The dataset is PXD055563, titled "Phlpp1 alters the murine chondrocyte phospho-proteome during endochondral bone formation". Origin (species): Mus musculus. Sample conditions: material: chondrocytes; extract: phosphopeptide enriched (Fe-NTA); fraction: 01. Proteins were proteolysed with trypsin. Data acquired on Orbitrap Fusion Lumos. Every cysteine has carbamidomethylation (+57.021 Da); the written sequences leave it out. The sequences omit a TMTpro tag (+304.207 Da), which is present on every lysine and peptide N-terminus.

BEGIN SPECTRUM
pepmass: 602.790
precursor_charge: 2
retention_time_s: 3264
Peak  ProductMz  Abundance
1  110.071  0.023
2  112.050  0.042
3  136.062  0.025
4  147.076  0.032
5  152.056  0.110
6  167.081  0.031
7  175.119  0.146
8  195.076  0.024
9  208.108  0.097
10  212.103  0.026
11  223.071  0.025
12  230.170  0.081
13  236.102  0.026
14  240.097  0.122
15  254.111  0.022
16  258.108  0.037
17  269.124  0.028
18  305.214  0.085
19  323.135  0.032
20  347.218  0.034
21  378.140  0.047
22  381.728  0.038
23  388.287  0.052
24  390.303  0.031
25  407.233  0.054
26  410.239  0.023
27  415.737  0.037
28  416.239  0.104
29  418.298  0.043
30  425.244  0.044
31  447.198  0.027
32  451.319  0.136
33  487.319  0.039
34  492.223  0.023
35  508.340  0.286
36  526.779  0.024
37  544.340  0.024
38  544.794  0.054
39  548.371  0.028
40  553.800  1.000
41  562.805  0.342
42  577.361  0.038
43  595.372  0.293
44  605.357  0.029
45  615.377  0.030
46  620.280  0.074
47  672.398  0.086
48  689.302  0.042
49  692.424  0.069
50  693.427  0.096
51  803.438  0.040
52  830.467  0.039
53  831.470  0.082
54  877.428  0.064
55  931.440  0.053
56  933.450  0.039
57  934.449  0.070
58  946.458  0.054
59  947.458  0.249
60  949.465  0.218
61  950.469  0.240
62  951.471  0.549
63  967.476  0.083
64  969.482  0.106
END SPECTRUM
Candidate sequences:
  IS[Phospho]GAGMER	secure, 99%
Molecular formula: C40[13C]7H83N12[15N]2O18PS
Theoretical neutral mass: 1203.5644 Da
Protein: Heterogeneous nuclear ribonucleoprotein M (Hnrnpm, Q9D0E1)
Location: 410-417
Order not fixed by the main ion series: G3-A4, G5-E7
Fragment ions: y1+ at 175.119, y4+ at 492.223, y6+ at 620.280, b1+ at 418.298, y7-H3PO4+ at 689.302, b2-H3PO4+ at 487.319, b3-H3PO4+ at 544.340, b4-H3PO4+ at 615.377, b5-H3PO4+ at 672.398, b6-H3PO4+ at 803.438, a1+ at 390.303, prec-H3PO4++ at 553.800, tag ion at 305.214